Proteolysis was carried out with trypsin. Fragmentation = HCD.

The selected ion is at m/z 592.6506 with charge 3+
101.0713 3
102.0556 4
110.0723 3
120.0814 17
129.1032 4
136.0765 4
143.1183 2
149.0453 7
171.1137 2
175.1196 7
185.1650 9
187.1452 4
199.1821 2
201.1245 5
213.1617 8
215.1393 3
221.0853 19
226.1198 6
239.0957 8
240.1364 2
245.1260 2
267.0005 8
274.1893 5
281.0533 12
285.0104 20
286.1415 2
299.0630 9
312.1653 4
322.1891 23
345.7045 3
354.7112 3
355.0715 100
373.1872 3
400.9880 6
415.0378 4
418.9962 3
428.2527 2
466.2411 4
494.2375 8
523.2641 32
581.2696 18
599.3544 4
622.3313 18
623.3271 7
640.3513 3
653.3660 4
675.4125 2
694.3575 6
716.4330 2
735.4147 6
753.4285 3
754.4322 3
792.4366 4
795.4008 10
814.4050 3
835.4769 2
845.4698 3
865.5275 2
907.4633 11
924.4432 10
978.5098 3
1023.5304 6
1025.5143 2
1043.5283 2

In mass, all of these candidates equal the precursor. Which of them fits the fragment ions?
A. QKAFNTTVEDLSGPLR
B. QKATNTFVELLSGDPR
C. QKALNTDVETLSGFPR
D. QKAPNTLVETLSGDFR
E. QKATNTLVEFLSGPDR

Result: D, QKAPNTLVETLSGDFR. Matched b and y ions by option: 1 for A, 1 for B, 1 for C, 9 for D and 1 for E.

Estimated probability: 99%
Identified fragments: 322.19 [y2], 581.27 [y5], 622.33 [b6-H2O], 120.08 [imm F], 924.44 [y8], 795.40 [y7], 494.24 [y4], 175.12 [y1], 694.36 [y6], 735.41 [b7-H2O], 312.17 [b6-NH3++], 102.06 [imm E], 101.07 [a1], 753.43 [b7], 640.35 [b6], 428.25 [internal NTLV], 240.14 [b2-NH3], 835.48 [b8-NH3]